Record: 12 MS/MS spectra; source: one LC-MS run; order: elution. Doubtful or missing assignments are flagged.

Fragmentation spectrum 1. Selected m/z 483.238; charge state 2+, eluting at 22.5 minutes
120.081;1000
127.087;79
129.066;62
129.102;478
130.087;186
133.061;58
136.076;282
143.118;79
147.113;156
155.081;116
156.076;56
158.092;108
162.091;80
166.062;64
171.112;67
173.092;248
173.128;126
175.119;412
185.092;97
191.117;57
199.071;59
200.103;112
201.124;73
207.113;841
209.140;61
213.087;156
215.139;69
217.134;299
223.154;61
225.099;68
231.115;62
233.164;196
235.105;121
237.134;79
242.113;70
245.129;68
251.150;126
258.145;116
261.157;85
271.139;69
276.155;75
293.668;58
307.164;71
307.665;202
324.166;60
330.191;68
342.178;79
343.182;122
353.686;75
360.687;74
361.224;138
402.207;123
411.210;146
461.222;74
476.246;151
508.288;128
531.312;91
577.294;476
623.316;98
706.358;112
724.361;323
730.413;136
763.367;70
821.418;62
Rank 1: SGPFTDSVR
Match confidence: secure, 99%
Modified residues: none; Explained intensity: 32%; Protein: Glycerol-3-phosphate dehydrogenase, mitochondrial (Gpd2, Q64521); Protein's organism: Mus musculus; Peptide ends: one end was not made by the enzyme; Residues the ladder does not order: S1-G2, S7-V8
Explained peaks:
120.081;1000 [immonium F]
127.087;79 [?]
129.066;62 [?]
129.102;478 [?]
130.087;186 [?]
133.061;58 [?]
136.076;282 [?]
143.118;79 [?]
147.113;156 [?]
155.081;116 [?]
156.076;56 [?]
158.092;108 [y1-17]
162.091;80 [?]
166.062;64 [?]
171.112;67 [?]
173.092;248 [?]
173.128;126 [?]
175.119;412 [y1]
185.092;97 [?]
191.117;57 [?]
199.071;59 [?]
200.103;112 [?]
201.124;73 [?]
207.113;841 [?]
209.140;61 [?]
213.087;156 [?]
215.139;69 [?]
217.134;299 [?]
223.154;61 [?]
225.099;68 [?]
231.115;62 [?]
233.164;196 [?]
235.105;121 [?]
237.134;79 [?]
242.113;70 [b3]
245.129;68 [?]
251.150;126 [?]
258.145;116 [?]
261.157;85 [?]
271.139;69 [?]
276.155;75 [?]
293.668;58 [?]
307.164;71 [?]
307.665;202 [?]
324.166;60 [?]
330.191;68 [?]
342.178;79 [?]
343.182;122 [?]
353.686;75 [?]
360.687;74 [?]
361.224;138 [y3]
402.207;123 [y7-18(2+)]
411.210;146 [y7(2+)]
461.222;74 [?]
476.246;151 [y4]
508.288;128 [?]
531.312;91 [?]
577.294;476 [y5]
623.316;98 [?]
706.358;112 [y6-18]
724.361;323 [y6]
730.413;136 [?]
763.367;70 [?]
821.418;62 [y7]

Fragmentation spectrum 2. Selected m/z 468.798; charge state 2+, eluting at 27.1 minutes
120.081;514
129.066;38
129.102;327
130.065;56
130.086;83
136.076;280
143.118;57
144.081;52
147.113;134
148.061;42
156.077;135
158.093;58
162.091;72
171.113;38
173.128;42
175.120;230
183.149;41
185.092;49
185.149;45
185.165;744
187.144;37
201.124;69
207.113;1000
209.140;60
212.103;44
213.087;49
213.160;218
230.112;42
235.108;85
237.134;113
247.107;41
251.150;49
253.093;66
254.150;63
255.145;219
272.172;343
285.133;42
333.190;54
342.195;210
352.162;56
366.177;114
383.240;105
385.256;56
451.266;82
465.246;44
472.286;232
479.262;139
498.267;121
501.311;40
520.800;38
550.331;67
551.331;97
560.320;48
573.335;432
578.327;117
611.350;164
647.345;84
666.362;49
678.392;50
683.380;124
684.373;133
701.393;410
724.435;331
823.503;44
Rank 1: LVILDHVK
Match confidence: secure, 99%
Modified residues: none; Explained intensity: 29%; Protein: V-type proton ATPase subunit B, brain isoform (Atp6v1b2, P62814); Protein's organism: Mus musculus; Peptide ends: one end was not made by the enzyme; Residues the ladder does not order: H6-V7
Explained peaks:
120.081;514 [?]
129.066;38 [?]
129.102;327 [y1-18]
130.065;56 [?]
130.086;83 [y1-17]
136.076;280 [?]
143.118;57 [?]
144.081;52 [?]
147.113;134 [y1]
148.061;42 [?]
156.077;135 [?]
158.093;58 [?]
162.091;72 [?]
171.113;38 [?]
173.128;42 [?]
175.120;230 [?]
183.149;41 [?]
185.092;49 [?]
185.149;45 [?]
185.165;744 [a2]
187.144;37 [?]
201.124;69 [?]
207.113;1000 [?]
209.140;60 [?]
212.103;44 [?]
213.087;49 [?]
213.160;218 [b2]
230.112;42 [?]
235.108;85 [?]
237.134;113 [?]
247.107;41 [?]
251.150;49 [?]
253.093;66 [?]
254.150;63 [?]
255.145;219 [?]
272.172;343 [?]
285.133;42 [?]
333.190;54 [?]
342.195;210 [?]
352.162;56 [int(DHV)]
366.177;114 [int(LDH)]
383.240;105 [y3]
385.256;56 [?]
451.266;82 [?]
465.246;44 [int(LDHV)]
472.286;232 [?]
479.262;139 [int(ILDH)]
498.267;121 [y4]
501.311;40 [?]
520.800;38 [?]
550.331;67 [?]
551.331;97 [?]
560.320;48 [?]
573.335;432 [?]
578.327;117 [?]
611.350;164 [y5]
647.345;84 [?]
666.362;49 [?]
678.392;50 [?]
683.380;124 [?]
684.373;133 [?]
701.393;410 [?]
724.435;331 [y6]
823.503;44 [y7]

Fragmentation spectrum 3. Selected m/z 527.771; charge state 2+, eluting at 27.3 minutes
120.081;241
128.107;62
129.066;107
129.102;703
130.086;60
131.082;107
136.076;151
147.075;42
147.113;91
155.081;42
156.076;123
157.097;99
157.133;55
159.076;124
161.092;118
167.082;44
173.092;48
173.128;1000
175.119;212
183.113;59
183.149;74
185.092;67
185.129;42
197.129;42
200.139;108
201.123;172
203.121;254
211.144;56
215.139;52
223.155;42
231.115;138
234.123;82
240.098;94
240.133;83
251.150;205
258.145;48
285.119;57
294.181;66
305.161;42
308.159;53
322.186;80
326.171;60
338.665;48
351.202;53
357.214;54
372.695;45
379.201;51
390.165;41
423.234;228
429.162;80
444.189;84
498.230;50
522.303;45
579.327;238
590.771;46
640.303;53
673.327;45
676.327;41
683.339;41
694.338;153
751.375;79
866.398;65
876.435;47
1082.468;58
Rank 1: MVLAAAGGVEH
Match confidence: favoured, 80%
Close rivals: anything else [outside chance, 20%]
Explained peaks:
120.081;241 [?]
128.107;62 [?]
129.066;107 [?]
129.102;703 [?]
130.086;60 [?]
131.082;107 [?]
136.076;151 [?]
147.075;42 [?]
147.113;91 [?]
155.081;42 [?]
156.076;123 [y1]
157.097;99 [?]
157.133;55 [?]
159.076;124 [?]
161.092;118 [?]
167.082;44 [?]
173.092;48 [?]
173.128;1000 [?]
175.119;212 [?]
183.113;59 [?]
183.149;74 [?]
185.092;67 [?]
185.129;42 [?]
197.129;42 [?]
200.139;108 [?]
201.123;172 [?]
203.121;254 [a2]
211.144;56 [?]
215.139;52 [?]
223.155;42 [?]
231.115;138 [b2]
234.123;82 [?]
240.098;94 [?]
240.133;83 [?]
251.150;205 [?]
258.145;48 [?]
285.119;57 [y2]
294.181;66 [?]
305.161;42 [?]
308.159;53 [?]
322.186;80 [?]
326.171;60 [?]
338.665;48 [?]
351.202;53 [?]
357.214;54 [?]
372.695;45 [?]
379.201;51 [?]
390.165;41 [?]
423.234;228 [?]
429.162;80 [?]
444.189;84 [?]
498.230;50 [y5]
522.303;45 [?]
579.327;238 [?]
590.771;46 [?]
640.303;53 [y7]
673.327;45 [?]
676.327;41 [?]
683.339;41 [?]
694.338;153 [?]
751.375;79 [?]
866.398;65 [?]
876.435;47 [?]
1082.468;58 [?]

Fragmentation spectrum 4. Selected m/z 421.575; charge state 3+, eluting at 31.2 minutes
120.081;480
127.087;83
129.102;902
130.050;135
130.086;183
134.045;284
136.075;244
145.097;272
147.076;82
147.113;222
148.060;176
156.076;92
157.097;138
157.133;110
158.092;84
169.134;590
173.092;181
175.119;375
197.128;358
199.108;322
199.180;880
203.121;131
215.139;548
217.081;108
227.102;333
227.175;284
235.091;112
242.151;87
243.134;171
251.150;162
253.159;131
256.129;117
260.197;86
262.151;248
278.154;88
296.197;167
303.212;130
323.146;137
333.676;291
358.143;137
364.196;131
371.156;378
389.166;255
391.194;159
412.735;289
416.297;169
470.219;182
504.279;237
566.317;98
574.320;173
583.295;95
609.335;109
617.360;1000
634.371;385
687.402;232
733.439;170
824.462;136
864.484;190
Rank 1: LEPVHLAENLK
Match confidence: probable, 90%
Modified residues: none; Explained intensity: 22%; Protein: Cadherin-16 (Cdh16, O88338); Protein's organism: Mus musculus; Peptide ends: one end was not made by the enzyme; Residues the ladder does not order: L1-E2, P3-V4, A7-N9
Explained peaks:
120.081;480 [?]
127.087;83 [?]
129.102;902 [y1-18]
130.050;135 [?]
130.086;183 [y1-17]
134.045;284 [?]
136.075;244 [?]
145.097;272 [?]
147.076;82 [?]
147.113;222 [y1]
148.060;176 [?]
156.076;92 [?]
157.097;138 [?]
157.133;110 [?]
158.092;84 [?]
169.134;590 [?]
173.092;181 [?]
175.119;375 [?]
197.128;358 [?]
199.108;322 [?]
199.180;880 [?]
203.121;131 [?]
215.139;548 [a2]
217.081;108 [?]
227.102;333 [?]
227.175;284 [?]
235.091;112 [?]
242.151;87 [?]
243.134;171 [b2]
251.150;162 [?]
253.159;131 [?]
256.129;117 [?]
260.197;86 [y2]
262.151;248 [?]
278.154;88 [?]
296.197;167 [?]
303.212;130 [?]
323.146;137 [?]
333.676;291 [?]
358.143;137 [?]
364.196;131 [?]
371.156;378 [?]
389.166;255 [?]
391.194;159 [?]
412.735;289 [y7(2+)]
416.297;169 [?]
470.219;182 [?]
504.279;237 [?]
566.317;98 [y10-18(2+)]
574.320;173 [y5]
583.295;95 [?]
609.335;109 [?]
617.360;1000 [?]
634.371;385 [?]
687.402;232 [y6]
733.439;170 [?]
824.462;136 [y7]
864.484;190 [?]

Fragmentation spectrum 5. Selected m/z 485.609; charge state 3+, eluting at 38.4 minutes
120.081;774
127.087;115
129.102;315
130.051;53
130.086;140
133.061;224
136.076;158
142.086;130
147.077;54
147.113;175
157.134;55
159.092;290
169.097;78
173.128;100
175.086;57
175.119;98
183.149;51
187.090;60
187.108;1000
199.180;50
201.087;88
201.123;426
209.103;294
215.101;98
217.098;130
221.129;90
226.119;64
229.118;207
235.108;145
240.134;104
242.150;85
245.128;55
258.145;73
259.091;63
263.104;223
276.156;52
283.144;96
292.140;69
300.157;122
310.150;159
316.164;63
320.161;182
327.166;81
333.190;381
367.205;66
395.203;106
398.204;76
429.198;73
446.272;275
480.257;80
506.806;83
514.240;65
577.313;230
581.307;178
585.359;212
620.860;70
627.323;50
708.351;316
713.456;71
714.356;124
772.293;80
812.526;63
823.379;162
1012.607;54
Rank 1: DVDLAEVKPLVEK
Match confidence: secure, 98%
Modified residues: none; Explained intensity: 27%; Protein: Protein NDRG1 (Ndrg1, Q62433); Protein's organism: Mus musculus; Peptide ends: one end was not made by the enzyme; Residues the ladder does not order: D1-V2, D3-L4, A5-E6, P9-V11
Explained peaks:
120.081;774 [?]
127.087;115 [?]
129.102;315 [y1-18]
130.051;53 [?]
130.086;140 [y1-17]
133.061;224 [?]
136.076;158 [?]
142.086;130 [?]
147.077;54 [?]
147.113;175 [y1]
157.134;55 [?]
159.092;290 [?]
169.097;78 [?]
173.128;100 [?]
175.086;57 [?]
175.119;98 [?]
183.149;51 [?]
187.090;60 [?]
187.108;1000 [a2]
199.180;50 [?]
201.087;88 [?]
201.123;426 [?]
209.103;294 [?]
215.101;98 [b2]
217.098;130 [?]
221.129;90 [?]
226.119;64 [?]
229.118;207 [?]
235.108;145 [?]
240.134;104 [?]
242.150;85 [?]
245.128;55 [?]
258.145;73 [y2-18]
259.091;63 [?]
263.104;223 [?]
276.156;52 [y2]
283.144;96 [?]
292.140;69 [?]
300.157;122 [int(DLA)]
310.150;159 [?]
316.164;63 [?]
320.161;182 [?]
327.166;81 [?]
333.190;381 [?]
367.205;66 [?]
395.203;106 [?]
398.204;76 [?]
429.198;73 [int(DLAE)]
446.272;275 [?]
480.257;80 [?]
506.806;83 [y9(2+)]
514.240;65 [?]
577.313;230 [?]
581.307;178 [?]
585.359;212 [y5]
620.860;70 [y11(2+)]
627.323;50 [?]
708.351;316 [?]
713.456;71 [y6]
714.356;124 [?]
772.293;80 [?]
812.526;63 [y7]
823.379;162 [?]
1012.607;54 [y9]

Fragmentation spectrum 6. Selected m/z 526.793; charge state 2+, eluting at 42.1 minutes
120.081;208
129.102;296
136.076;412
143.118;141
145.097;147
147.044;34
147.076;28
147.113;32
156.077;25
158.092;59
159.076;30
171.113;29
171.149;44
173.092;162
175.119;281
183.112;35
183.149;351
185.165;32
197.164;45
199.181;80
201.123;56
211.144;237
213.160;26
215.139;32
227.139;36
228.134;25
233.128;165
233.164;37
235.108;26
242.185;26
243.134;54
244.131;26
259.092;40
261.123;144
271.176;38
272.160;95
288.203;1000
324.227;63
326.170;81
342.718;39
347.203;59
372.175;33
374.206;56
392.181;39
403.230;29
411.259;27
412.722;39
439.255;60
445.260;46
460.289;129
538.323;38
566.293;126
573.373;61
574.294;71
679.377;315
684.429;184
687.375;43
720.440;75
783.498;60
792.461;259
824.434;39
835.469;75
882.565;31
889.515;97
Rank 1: YPIIYDIR
Match confidence: secure, 99%
Modified residues: none; Explained intensity: 55%; Protein: Prohibitin-2 (Phb2, O35129); Protein's organism: Mus musculus; Peptide ends: one end was not made by the enzyme; Residues the ladder does not order: none
Explained peaks:
120.081;208 [?]
129.102;296 [?]
136.076;412 [immonium Y]
143.118;141 [?]
145.097;147 [?]
147.044;34 [?]
147.076;28 [?]
147.113;32 [?]
156.077;25 [?]
158.092;59 [y1-17]
159.076;30 [?]
171.113;29 [?]
171.149;44 [?]
173.092;162 [?]
175.119;281 [y1]
183.112;35 [?]
183.149;351 [int(PI-28)]
185.165;32 [?]
197.164;45 [?]
199.181;80 [?]
201.123;56 [?]
211.144;237 [int(PI)]
213.160;26 [?]
215.139;32 [?]
227.139;36 [?]
228.134;25 [?]
233.128;165 [a2]
233.164;37 [?]
235.108;26 [?]
242.185;26 [?]
243.134;54 [?]
244.131;26 [?]
259.092;40 [?]
261.123;144 [b2]
271.176;38 [y2-17]
272.160;95 [?]
288.203;1000 [y2]
324.227;63 [int(PII)]
326.170;81 [?]
342.718;39 [?]
347.203;59 [?]
372.175;33 [?]
374.206;56 [b3]
392.181;39 [int(IYD)]
403.230;29 [y3]
411.259;27 [?]
412.722;39 [?]
439.255;60 [?]
445.260;46 [y7(2+)]
460.289;129 [?]
538.323;38 [?]
566.293;126 [y4]
573.373;61 [?]
574.294;71 [?]
679.377;315 [y5]
684.429;184 [?]
687.375;43 [?]
720.440;75 [?]
783.498;60 [?]
792.461;259 [y6]
824.434;39 [?]
835.469;75 [?]
882.565;31 [?]
889.515;97 [y7]

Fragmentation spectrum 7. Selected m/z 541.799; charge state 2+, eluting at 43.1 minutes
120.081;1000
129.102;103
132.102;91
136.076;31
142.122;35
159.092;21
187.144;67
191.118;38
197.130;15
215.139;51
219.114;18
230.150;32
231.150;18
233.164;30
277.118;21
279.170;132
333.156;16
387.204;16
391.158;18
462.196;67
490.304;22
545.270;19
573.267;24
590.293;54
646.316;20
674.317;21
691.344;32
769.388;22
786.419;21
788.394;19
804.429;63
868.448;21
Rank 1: ITKFENAFL
Match confidence: probable, 95%
Modified residues: none; Explained intensity: 78%; Protein: ATP synthase F(1) complex subunit alpha, mitochondrial (Atp5f1a, Q03265); Protein's organism: Mus musculus; Peptide ends: one end was not made by the enzyme; Residues the ladder does not order: I1-T2, K3-F4, E5-A7
Explained peaks:
120.081;1000 [immonium F]
129.102;103 [?]
132.102;91 [y1]
136.076;31 [?]
142.122;35 [?]
159.092;21 [?]
187.144;67 [a2]
191.118;38 [int(AF-28)]
197.130;15 [b2-18]
215.139;51 [b2]
219.114;18 [int(AF)]
230.150;32 [int(TK)]
231.150;18 [?]
233.164;30 [?]
277.118;21 [int(FE)]
279.170;132 [y2]
333.156;16 [int(NAF)]
387.204;16 [?]
391.158;18 [int(FEN)]
462.196;67 [int(FENA)]
490.304;22 [b4]
545.270;19 [?]
573.267;24 [?]
590.293;54 [?]
646.316;20 [?]
674.317;21 [?]
691.344;32 [?]
769.388;22 [?]
786.419;21 [b7-18]
788.394;19 [?]
804.429;63 [b7]
868.448;21 [y7]

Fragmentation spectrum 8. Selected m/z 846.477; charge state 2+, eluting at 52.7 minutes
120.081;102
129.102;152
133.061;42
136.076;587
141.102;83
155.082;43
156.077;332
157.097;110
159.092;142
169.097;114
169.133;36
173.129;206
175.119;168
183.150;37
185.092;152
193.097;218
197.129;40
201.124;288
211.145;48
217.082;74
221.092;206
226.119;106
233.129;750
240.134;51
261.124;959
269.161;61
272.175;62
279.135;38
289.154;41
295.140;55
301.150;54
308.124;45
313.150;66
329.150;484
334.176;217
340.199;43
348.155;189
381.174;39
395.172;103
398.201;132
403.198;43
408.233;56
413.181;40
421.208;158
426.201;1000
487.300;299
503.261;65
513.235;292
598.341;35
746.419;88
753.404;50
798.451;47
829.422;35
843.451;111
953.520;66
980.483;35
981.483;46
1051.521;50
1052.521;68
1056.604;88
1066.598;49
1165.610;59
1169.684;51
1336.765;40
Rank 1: SLPAGSLISLHIYALH
Match confidence: probable, 85%
Close rivals: anything else [outside chance, 15%]
Modified residues: none; Explained intensity: 19%; Protein: Cytochrome P450 4B1 (Cyp4b1, Q64462); Protein's organism: Mus musculus; Peptide ends: one end was not made by the enzyme; Residues the ladder does not order: S1-L2, P3-L7, S9-L10, H11-I12
Explained peaks:
120.081;102 [?]
129.102;152 [?]
133.061;42 [?]
136.076;587 [immonium Y]
141.102;83 [?]
155.082;43 [?]
156.077;332 [y1]
157.097;110 [?]
159.092;142 [?]
169.097;114 [?]
169.133;36 [?]
173.129;206 [a2]
175.119;168 [?]
183.150;37 [?]
185.092;152 [?]
193.097;218 [?]
197.129;40 [?]
201.124;288 [b2]
211.145;48 [?]
217.082;74 [?]
221.092;206 [?]
226.119;106 [?]
233.129;750 [?]
240.134;51 [?]
261.124;959 [?]
269.161;61 [y2]
272.175;62 [?]
279.135;38 [?]
289.154;41 [?]
295.140;55 [?]
301.150;54 [?]
308.124;45 [?]
313.150;66 [?]
329.150;484 [?]
334.176;217 [?]
340.199;43 [y3]
348.155;189 [?]
381.174;39 [?]
395.172;103 [?]
398.201;132 [?]
403.198;43 [?]
408.233;56 [?]
413.181;40 [?]
421.208;158 [?]
426.201;1000 [?]
487.300;299 [?]
503.261;65 [y4]
513.235;292 [?]
598.341;35 [?]
746.419;88 [y14(2+)]
753.404;50 [y6]
798.451;47 [?]
829.422;35 [?]
843.451;111 [?]
953.520;66 [y8]
980.483;35 [?]
981.483;46 [?]
1051.521;50 [?]
1052.521;68 [?]
1056.604;88 [?]
1066.598;49 [y9]
1165.610;59 [?]
1169.684;51 [?]
1336.765;40 [?]

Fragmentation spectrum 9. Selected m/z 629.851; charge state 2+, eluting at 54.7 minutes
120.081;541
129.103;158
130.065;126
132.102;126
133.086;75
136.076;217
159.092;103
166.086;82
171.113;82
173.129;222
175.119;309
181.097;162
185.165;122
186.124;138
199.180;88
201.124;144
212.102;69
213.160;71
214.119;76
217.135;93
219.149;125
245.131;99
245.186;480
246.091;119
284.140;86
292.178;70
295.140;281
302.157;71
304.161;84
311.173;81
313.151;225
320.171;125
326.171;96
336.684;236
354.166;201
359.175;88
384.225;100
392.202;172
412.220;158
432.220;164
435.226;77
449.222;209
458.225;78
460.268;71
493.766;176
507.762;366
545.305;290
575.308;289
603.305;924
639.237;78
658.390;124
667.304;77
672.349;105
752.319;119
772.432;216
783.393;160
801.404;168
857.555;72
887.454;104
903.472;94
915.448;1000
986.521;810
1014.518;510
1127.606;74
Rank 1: RYPWPTNVLL
Match confidence: secure, 99%
Modified residues: none; Explained intensity: 54%; Protein: Mpv17-like protein (Mpv17l, Q99MS3); Protein's organism: Mus musculus; Peptide ends: one end was not made by the enzyme; Residues the ladder does not order: R1-Y2, P3-W4, P5-T6
Explained peaks:
120.081;541 [?]
129.103;158 [?]
130.065;126 [?]
132.102;126 [y1]
133.086;75 [?]
136.076;217 [immonium Y]
159.092;103 [immonium W]
166.086;82 [?]
171.113;82 [?]
173.129;222 [?]
175.119;309 [?]
181.097;162 [?]
185.165;122 [?]
186.124;138 [?]
199.180;88 [?]
201.124;144 [?]
212.102;69 [?]
213.160;71 [?]
214.119;76 [?]
217.135;93 [?]
219.149;125 [?]
245.131;99 [?]
245.186;480 [y2]
246.091;119 [?]
284.140;86 [?]
292.178;70 [a2]
295.140;281 [int(PTN-18)]
302.157;71 [?]
304.161;84 [?]
311.173;81 [?]
313.151;225 [int(PTN)]
320.171;125 [b2]
326.171;96 [?]
336.684;236 [?]
354.166;201 [?]
359.175;88 [?]
384.225;100 [?]
392.202;172 [b6-18(2+)]
412.220;158 [int(PTNV)]
432.220;164 [?]
435.226;77 [?]
449.222;209 [b7-18(2+)]
458.225;78 [b7(2+)]
460.268;71 [?]
493.766;176 [?]
507.762;366 [b8(2+)]
545.305;290 [?]
575.308;289 [a4]
603.305;924 [b4]
639.237;78 [?]
658.390;124 [?]
667.304;77 [?]
672.349;105 [?]
752.319;119 [?]
772.432;216 [?]
783.393;160 [b6-18]
801.404;168 [b6]
857.555;72 [?]
887.454;104 [a7]
903.472;94 [?]
915.448;1000 [b7]
986.521;810 [a8]
1014.518;510 [b8]
1127.606;74 [b9]

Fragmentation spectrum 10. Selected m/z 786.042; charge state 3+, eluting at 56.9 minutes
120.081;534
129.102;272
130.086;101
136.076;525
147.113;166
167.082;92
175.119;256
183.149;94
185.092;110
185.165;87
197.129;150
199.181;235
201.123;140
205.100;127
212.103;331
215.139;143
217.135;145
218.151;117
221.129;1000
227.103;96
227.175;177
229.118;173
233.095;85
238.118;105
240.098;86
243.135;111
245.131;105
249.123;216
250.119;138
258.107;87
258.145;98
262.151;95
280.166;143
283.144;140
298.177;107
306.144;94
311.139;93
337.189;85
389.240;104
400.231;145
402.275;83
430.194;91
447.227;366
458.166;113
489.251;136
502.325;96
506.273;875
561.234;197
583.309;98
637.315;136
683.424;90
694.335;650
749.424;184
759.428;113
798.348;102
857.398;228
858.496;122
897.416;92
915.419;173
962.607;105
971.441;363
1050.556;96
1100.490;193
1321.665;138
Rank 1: MTEQAPASVVELENYGMPFSR
Match confidence: probable, 90%
Modified residues: none; Explained intensity: 51%; Protein: Succinate dehydrogenase [ubiquinone] flavoprotein subunit, mitochondrial (Sdha, Q8K2B3); Protein's organism: Mus musculus; Peptide ends: one end was not made by the enzyme; Residues the ladder does not order: M1-T2, E3-A5, P6-V9, V10-L12, P18-F19
Explained peaks:
120.081;534 [immonium F]
129.102;272 [?]
130.086;101 [?]
136.076;525 [immonium Y]
147.113;166 [?]
167.082;92 [?]
175.119;256 [y1]
183.149;94 [?]
185.092;110 [?]
185.165;87 [?]
197.129;150 [?]
199.181;235 [?]
201.123;140 [int(VE-28)]
205.100;127 [a2]
212.103;331 [?]
215.139;143 [int(EL-28)]
217.135;145 [int(PF-28)]
218.151;117 [?]
221.129;1000 [?]
227.103;96 [?]
227.175;177 [?]
229.118;173 [int(VE)]
233.095;85 [b2]
238.118;105 [?]
240.098;86 [int(EQ-18)]
243.135;111 [int(EL)]
245.131;105 [int(PF)]
249.123;216 [?]
250.119;138 [?]
258.107;87 [int(EQ)]
258.145;98 [int(ASV)]
262.151;95 [y2]
280.166;143 [?]
283.144;140 [?]
298.177;107 [?]
306.144;94 [?]
311.139;93 [?]
337.189;85 [?]
389.240;104 [?]
400.231;145 [?]
402.275;83 [?]
430.194;91 [int(TEQA)]
447.227;366 [?]
458.166;113 [?]
489.251;136 [y4-17]
502.325;96 [?]
506.273;875 [y4]
561.234;197 [b5]
583.309;98 [int(PASVVE)]
637.315;136 [y5]
683.424;90 [?]
694.335;650 [y6]
749.424;184 [?]
759.428;113 [?]
798.348;102 [b8-18]
857.398;228 [y7]
858.496;122 [?]
897.416;92 [b9-18]
915.419;173 [b9]
962.607;105 [?]
971.441;363 [y8]
1050.556;96 [?]
1100.490;193 [y9]
1321.665;138 [?]

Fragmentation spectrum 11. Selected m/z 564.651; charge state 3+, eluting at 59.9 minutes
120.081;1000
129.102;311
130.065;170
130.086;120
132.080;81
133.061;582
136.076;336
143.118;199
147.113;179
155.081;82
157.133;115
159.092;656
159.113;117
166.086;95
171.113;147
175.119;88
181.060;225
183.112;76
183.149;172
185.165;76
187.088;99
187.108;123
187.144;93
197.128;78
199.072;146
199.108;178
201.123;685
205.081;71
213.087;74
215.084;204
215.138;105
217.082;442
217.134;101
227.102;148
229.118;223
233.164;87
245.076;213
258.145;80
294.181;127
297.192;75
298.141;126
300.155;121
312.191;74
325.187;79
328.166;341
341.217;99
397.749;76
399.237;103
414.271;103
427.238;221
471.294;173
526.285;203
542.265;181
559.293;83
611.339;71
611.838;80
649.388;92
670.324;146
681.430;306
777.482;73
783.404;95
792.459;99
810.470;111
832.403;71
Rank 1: (+26)-MGLVDQLVEPLGPGIK
Match confidence: probable, 90%
Modified residues: an acetaldehyde adduct on the N-terminus; Explained intensity: 26%; Protein: Trifunctional enzyme subunit alpha, mitochondrial (Hadha, Q8BMS1); Protein's organism: Mus musculus; Residues the ladder does not order: M1-G2, P10-L11, G14-I15
Explained peaks:
120.081;1000 [?]
129.102;311 [y1-18]
130.065;170 [?]
130.086;120 [y1-17]
132.080;81 [?]
133.061;582 [?]
136.076;336 [?]
143.118;199 [?]
147.113;179 [y1]
155.081;82 [?]
157.133;115 [?]
159.092;656 [?]
159.113;117 [y3(2+)]
166.086;95 [?]
171.113;147 [?]
175.119;88 [?]
181.060;225 [?]
183.112;76 [?]
183.149;172 [?]
185.165;76 [?]
187.088;99 [a2]
187.108;123 [?]
187.144;93 [?]
197.128;78 [?]
199.072;146 [?]
199.108;178 [?]
201.123;685 [?]
205.081;71 [?]
213.087;74 [?]
215.084;204 [b2]
215.138;105 [?]
217.082;442 [?]
217.134;101 [?]
227.102;148 [?]
229.118;223 [?]
233.164;87 [?]
245.076;213 [?]
258.145;80 [?]
294.181;127 [?]
297.192;75 [?]
298.141;126 [?]
300.155;121 [?]
312.191;74 [?]
325.187;79 [int(LGPG)]
328.166;341 [b3]
341.217;99 [y7(2+)]
397.749;76 [?]
399.237;103 [?]
414.271;103 [y4]
427.238;221 [b4]
471.294;173 [y5]
526.285;203 [?]
542.265;181 [b5]
559.293;83 [?]
611.339;71 [?]
611.838;80 [?]
649.388;92 [?]
670.324;146 [b6]
681.430;306 [y7]
777.482;73 [?]
783.404;95 [b7]
792.459;99 [y8-18]
810.470;111 [y8]
832.403;71 [?]

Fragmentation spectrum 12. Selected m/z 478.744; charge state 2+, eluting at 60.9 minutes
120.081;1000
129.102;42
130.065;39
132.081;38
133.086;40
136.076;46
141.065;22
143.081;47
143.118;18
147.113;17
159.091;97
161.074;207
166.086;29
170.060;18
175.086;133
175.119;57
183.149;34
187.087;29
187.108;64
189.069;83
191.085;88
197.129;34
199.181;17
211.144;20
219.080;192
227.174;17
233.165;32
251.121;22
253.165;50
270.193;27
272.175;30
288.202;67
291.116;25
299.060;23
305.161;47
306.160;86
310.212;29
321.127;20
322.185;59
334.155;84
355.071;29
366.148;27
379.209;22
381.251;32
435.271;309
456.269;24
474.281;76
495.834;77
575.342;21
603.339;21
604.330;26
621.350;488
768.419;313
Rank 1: GMFWLRF
Match confidence: secure, 98%
Modified residues: none; Explained intensity: 64%; Protein: Cytochrome b-c1 complex subunit 1, mitochondrial (Uqcrc1, Q9CZ13); Protein's organism: Mus musculus; Peptide ends: one end was not made by the enzyme; Residues the ladder does not order: G1-M2
Explained peaks:
120.081;1000 [immonium F]
129.102;42 [?]
130.065;39 [?]
132.081;38 [?]
133.086;40 [?]
136.076;46 [?]
141.065;22 [?]
143.081;47 [?]
143.118;18 [?]
147.113;17 [?]
159.091;97 [immonium W]
161.074;207 [a2]
166.086;29 [y1]
170.060;18 [?]
175.086;133 [?]
175.119;57 [?]
183.149;34 [?]
187.087;29 [?]
187.108;64 [?]
189.069;83 [b2]
191.085;88 [?]
197.129;34 [?]
199.181;17 [?]
211.144;20 [?]
219.080;192 [?]
227.174;17 [?]
233.165;32 [?]
251.121;22 [?]
253.165;50 [?]
270.193;27 [int(LR)]
272.175;30 [?]
288.202;67 [?]
291.116;25 [?]
299.060;23 [?]
305.161;47 [y2-17]
306.160;86 [int(FW-28)]
310.212;29 [?]
321.127;20 [?]
322.185;59 [y2]
334.155;84 [int(FW)]
355.071;29 [?]
366.148;27 [?]
379.209;22 [?]
381.251;32 [?]
435.271;309 [y3]
456.269;24 [int(WLR)]
474.281;76 [?]
495.834;77 [?]
575.342;21 [?]
603.339;21 [y4-18]
604.330;26 [?]
621.350;488 [y4]
768.419;313 [y5]

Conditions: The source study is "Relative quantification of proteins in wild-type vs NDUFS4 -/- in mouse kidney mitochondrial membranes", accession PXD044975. The analysed material came from Mus musculus. Recorded for this sample: material: kidney mitochondrial membranes; genotype: wild type; health: healthy; time: age 4-5 weeks. Protease used: trypsin. The measurements used Q Exactive HF as the mass spectrometer and HCD for fragmentation.